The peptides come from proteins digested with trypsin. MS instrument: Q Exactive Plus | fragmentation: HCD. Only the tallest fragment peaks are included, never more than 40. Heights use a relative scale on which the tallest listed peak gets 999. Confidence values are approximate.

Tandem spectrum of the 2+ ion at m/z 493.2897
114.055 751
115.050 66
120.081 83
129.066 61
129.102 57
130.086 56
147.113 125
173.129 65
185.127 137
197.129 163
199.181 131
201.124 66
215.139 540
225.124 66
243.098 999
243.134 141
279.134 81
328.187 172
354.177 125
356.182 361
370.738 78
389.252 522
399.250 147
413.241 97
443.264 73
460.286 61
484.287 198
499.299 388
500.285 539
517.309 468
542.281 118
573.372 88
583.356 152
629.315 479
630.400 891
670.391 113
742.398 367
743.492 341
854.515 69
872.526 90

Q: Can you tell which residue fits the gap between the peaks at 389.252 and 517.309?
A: A gap of 128.057 fits glutamine (Q), residue mass 128.059.

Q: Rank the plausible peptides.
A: {"[+42.0106]-AEILQK[+114.0429]K": "90%", "[+42.0106]-AELIQK[+114.0429]K": "10%"}
Mass alone cannot separate the I and L versions.

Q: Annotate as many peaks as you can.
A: 243.098 is b2, 630.400 is y4, 114.055 is b1, 215.139 is internal-EI-CO, 500.285 is y3-NH3, 389.252 is y2, 517.309 is y3, 499.299 is y3-H2O, 356.182 is b3, 484.287 is precursor-H2O++, 328.187 is a3, 243.134 is internal-EI, 147.113 is y1, 872.526 is y6, 854.515 is y6-H2O, 225.124 is internal-EI-H2O, 129.102 is y1-H2O, 130.086 is y1-NH3

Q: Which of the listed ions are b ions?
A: b1, b2 and b3.

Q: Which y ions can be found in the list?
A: y1, y2, y3, y4 and y6.

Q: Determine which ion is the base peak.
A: That peak, m/z 243.098, is b2: the first 2 residues (AE), charge 1+.